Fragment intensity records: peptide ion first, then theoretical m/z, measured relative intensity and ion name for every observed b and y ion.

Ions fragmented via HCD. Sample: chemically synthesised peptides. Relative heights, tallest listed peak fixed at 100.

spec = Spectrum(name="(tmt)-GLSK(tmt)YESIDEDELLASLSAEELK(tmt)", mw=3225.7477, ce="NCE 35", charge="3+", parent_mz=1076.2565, mass_to_charge=[287.192,376.276,400.276,422.786,487.308,489.360,504.318,568.839,612.355,618.402,668.897,726.411,747.445,790.932,818.482,844.566,848.446,905.514,912.967,969.509,1007.629,1018.598,1026.051,1061.570,1105.086,1105.630,1136.672,1161.628,1176.667,1205.144,1223.704,1289.751,1305.184,1336.788,1369.705,1402.835,1451.815,1531.878,1580.857,1646.905,1695.884,1775.948,1824.927,1938.011], i=[2.0,24.0,2.0,3.0,2.0,18.0,4.0,12.0,10.0,16.0,7.0,40.0,16.0,11.0,18.0,3.0,59.0,41.0,100.0,67.0,2.0,15.0,34.0,20.0,7.0,34.0,4.0,1.0,31.0,2.0,3.0,16.0,2.0,2.0,1.0,4.0,4.0,3.0,2.0,1.0,3.0,2.0,4.0,2.0], ann=["b1","y1","b2","b4²⁺","b3","y2","b5²⁺","b6²⁺","b7²⁺","y3","b8²⁺","b9²⁺","y4","b10²⁺","y5","b4","b11²⁺","y6","b12²⁺","b13²⁺","b5","y7","b14²⁺","b15²⁺","b16²⁺","y8","b6","b17²⁺","y9","b18²⁺","b7","y10","b20²⁺","b8","b21²⁺","y11","b9","y12","b10","y13","b11","y14","b12","b13"])

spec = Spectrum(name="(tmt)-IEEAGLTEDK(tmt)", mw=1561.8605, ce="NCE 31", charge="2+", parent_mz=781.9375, mass_to_charge=[343.254,376.276,472.297,491.303,601.339,620.345,672.377,721.393,729.398,834.477,842.482,891.498,943.530,962.536,1072.572,1091.578,1187.599,1220.621], i=[32.0,100.0,31.0,21.0,44.0,12.0,30.0,31.0,23.0,11.0,27.0,36.0,13.0,38.0,15.0,26.0,75.0,45.0], ann=["b1","y1","b2","y2","b3","y3","b4","y4","b5","y5","b6","y6","b7","y7","b8","y8","b9","y9"])

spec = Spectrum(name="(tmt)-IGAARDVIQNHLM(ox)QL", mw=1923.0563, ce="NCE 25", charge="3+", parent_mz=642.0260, mass_to_charge=[132.102,260.160,343.254,349.729,407.196,407.243,456.777,513.319,520.280,542.350,556.300,634.370,702.899,759.441,771.382,832.959], i=[7.1,31.4,4.3,4.3,45.7,7.1,4.3,14.3,12.9,4.3,92.9,42.9,100.0,64.3,7.1,34.3], ann=["y1","y2","b1","b5²⁺","y3","b6²⁺","b7²⁺","b8²⁺","y4","b4","y9²⁺","b10²⁺","b11²⁺","b12²⁺","y6","b13²⁺"])

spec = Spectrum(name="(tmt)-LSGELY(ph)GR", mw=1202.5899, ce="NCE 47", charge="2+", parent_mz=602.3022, mass_to_charge=[175.119,232.140,343.254,430.286,431.179,475.170,487.308,588.254,616.350,717.297,729.434,774.318,861.350,972.464], i=[85.0,32.0,45.0,22.0,4.0,15.0,33.0,24.0,100.0,2.0,17.0,9.0,16.0,1.0], ann=["y1","y2","b1","b2","y7²⁺","y3","b3","y4","b4","y5","b5","y6","y7","b6"])

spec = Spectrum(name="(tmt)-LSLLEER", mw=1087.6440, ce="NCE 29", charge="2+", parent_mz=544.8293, mass_to_charge=[175.119,304.162,343.254,430.286,433.204,543.370,546.288,656.454,659.372,746.404,785.497,914.540], i=[37.0,98.0,10.0,6.0,2.0,16.0,2.0,27.0,2.0,15.0,100.0,34.0], ann=["y1","y2","b1","b2","y3","b3","y4","b4","y5","y6","b5","b6"])

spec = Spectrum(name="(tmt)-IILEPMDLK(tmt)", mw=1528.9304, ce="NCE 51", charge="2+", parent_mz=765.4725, mass_to_charge=[343.254,376.276,456.338,489.360,569.422,604.387,698.465,735.427,832.480], i=[100.0,19.0,45.0,19.0,11.0,3.0,3.0,1.0,3.0], ann=["b1","y1","b2","y2","b3","y3","b4","y4","y5"])

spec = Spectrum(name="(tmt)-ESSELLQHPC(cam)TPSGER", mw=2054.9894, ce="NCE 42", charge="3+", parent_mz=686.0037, mass_to_charge=[175.119,181.095,273.138,304.162,359.213,361.183,446.245,448.215,452.203,520.733,533.277,545.268,577.306,646.315,662.319,775.404,806.346,888.488,903.399,1016.546,1040.458,1168.516], i=[32.0,3.0,2.0,1.0,15.0,4.0,9.0,3.0,6.0,1.0,14.0,29.0,1.0,14.0,100.0,85.0,17.0,34.0,65.0,17.0,6.0,2.0], ann=["y1","y3²⁺","y5²⁺","y2","b1","y3","b2","y4","y8²⁺","y9²⁺","b3","y5","b8²⁺","y6","b4","b5","y7","b6","y8","b7","y9","y10"])

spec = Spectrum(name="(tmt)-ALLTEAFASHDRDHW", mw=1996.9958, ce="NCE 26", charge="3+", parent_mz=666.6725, mass_to_charge=[205.097,301.207,342.156,414.291,433.189,476.705,512.223,527.375,585.757,613.284,621.276,628.423,635.853,693.367,728.311,757.466,771.417,828.503,828.931,865.370,897.460,952.402,975.571,1023.439,1046.608,1133.640,1170.508], i=[36.0,10.0,58.0,8.0,24.0,40.0,32.0,16.0,34.0,36.0,42.0,14.0,6.0,48.0,26.0,58.0,10.0,68.0,100.0,28.0,58.0,36.0,6.0,26.0,10.0,6.0,8.0], ann=["y1","b1","y2","b2","y6²⁺","y7²⁺","y8²⁺","b3","y9²⁺","y4","y10²⁺","b4","b10²⁺","b11²⁺","y5","b5","b12²⁺","b6","b13²⁺","y6","b14²⁺","y7","b7","y8","b8","b9","y9"])

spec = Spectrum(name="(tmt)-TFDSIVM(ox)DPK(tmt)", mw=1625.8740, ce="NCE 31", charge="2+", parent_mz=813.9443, mass_to_charge=[331.218,376.276,473.328,478.286,588.355,593.313,680.345,735.391,793.429,834.459,892.498,1034.575,1039.533,1149.602,1154.560,1296.671], i=[3.0,2.0,100.0,2.0,2.0,15.0,3.0,3.0,8.0,2.0,6.0,5.0,2.0,1.0,35.0,1.0], ann=["b1","y1","y2","b2","y3","b3","b4","y4","b5","y5","b6","y7","b7","y8","b8","y9"])

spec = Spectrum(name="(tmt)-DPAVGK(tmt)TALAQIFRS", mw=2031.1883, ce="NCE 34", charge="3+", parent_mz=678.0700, mass_to_charge=[262.151,345.197,409.219,513.287,513.821,564.345,599.863,612.355,650.362,656.405,691.924,710.927,721.399,755.953,760.462,812.495,834.483,844.506,905.520,1006.568], i=[3.0,76.0,3.0,7.0,10.0,6.0,18.0,5.0,13.0,18.0,18.0,11.0,6.0,28.0,6.0,11.0,6.0,100.0,5.0,4.0], ann=["y2","b1","y3","b3","b6²⁺","b7²⁺","b8²⁺","b4","y5","b9²⁺","b10²⁺","y11²⁺","y6","b11²⁺","y12²⁺","b12²⁺","y7","y14²⁺","y8","y9"])

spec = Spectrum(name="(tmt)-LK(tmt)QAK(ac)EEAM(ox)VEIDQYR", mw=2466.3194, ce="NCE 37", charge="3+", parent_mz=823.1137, mass_to_charge=[175.119,338.182,343.254,350.760,414.789,450.308,466.241,535.360,581.268,599.882,664.403,694.352,699.922,773.439,822.973,828.571,899.608,922.463,1069.713,1198.756], i=[33.0,6.0,18.0,15.0,26.0,23.0,98.0,71.0,14.0,86.0,100.0,27.0,80.0,25.0,27.0,10.0,10.0,25.0,7.0,7.0], ann=["y1","y2","b1","b2²⁺","b3²⁺","b4²⁺","y3","b5²⁺","y4","b6²⁺","b7²⁺","y5","b8²⁺","b9²⁺","b10²⁺","b3","b4","y7","b5","b6"])